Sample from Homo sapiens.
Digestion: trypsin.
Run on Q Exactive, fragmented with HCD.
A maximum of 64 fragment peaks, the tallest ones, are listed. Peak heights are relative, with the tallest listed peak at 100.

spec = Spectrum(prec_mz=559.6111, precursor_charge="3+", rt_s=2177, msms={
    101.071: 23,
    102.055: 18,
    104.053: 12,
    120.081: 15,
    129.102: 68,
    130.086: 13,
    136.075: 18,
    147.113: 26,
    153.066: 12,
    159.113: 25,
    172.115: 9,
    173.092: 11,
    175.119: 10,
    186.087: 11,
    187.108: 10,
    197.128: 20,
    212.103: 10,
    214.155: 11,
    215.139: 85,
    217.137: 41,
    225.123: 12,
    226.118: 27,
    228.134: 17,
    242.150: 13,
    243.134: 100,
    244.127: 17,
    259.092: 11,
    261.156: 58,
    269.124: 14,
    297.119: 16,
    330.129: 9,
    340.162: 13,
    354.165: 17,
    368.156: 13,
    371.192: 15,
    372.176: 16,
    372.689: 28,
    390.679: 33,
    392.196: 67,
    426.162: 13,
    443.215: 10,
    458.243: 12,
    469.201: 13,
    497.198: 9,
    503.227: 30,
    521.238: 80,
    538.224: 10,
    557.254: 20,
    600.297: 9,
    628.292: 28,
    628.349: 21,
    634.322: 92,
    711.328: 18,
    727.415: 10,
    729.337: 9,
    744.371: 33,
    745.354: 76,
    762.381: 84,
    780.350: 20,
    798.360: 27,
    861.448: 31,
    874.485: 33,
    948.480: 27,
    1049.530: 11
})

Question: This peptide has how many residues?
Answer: Residue count: 16.

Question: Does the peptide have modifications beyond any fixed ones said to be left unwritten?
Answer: Negative.

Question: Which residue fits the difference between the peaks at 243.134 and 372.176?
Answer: The gap comes to 129.042. The residue that fits is glutamate (E), residue mass 129.043.

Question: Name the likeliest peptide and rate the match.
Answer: LEEAGGATSVQIEMNK (very high)

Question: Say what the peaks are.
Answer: 101.071 (Imm-Q); 102.055 (Imm-E); 104.053 (Imm-M); 129.102 (y1-H2O); 130.086 (y1-NH3); 147.113 (y1); 159.113 (int(SV-CO)); 173.092 (int(AT)); 186.087 (int(AGG)); 187.108 (int(SV)); 214.155 (int(QI-CO)); 215.139 (a2); 225.123 (b2-H2O); 228.134 (int(VQ)); 242.150 (int(QI)); 243.134 (b2); 244.127 (y2-NH3); 259.092 (int(EE)); 261.156 (y2); 330.129 (int(EEA)); 354.165 (b3-H2O); 371.192 (int(QIE)); 372.176 (b3); 372.689 (y6-H2O(2+)); 392.196 (y3); 443.215 (b4); 503.227 (y4-H2O); 521.238 (y4); 557.254 (b6); 600.297 (a7); 628.292 (b7); 634.322 (y5); 711.328 (b8-H2O); 729.337 (b8); 744.371 (y6-H2O); 745.354 (y6-NH3); 762.381 (y6); 798.360 (b9-H2O); 861.448 (y7); 948.480 (y8); 1049.530 (y9)

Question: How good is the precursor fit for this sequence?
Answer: The m/z calculates to 559.6102, so the error is +1.6 ppm.

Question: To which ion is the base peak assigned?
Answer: m/z 243.134 represents b2, namely the first 2 residues (LE), charge 1+.

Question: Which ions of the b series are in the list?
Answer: b2, b3, b4, b6, b7 and b8.

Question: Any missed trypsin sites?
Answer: The peptide contains none.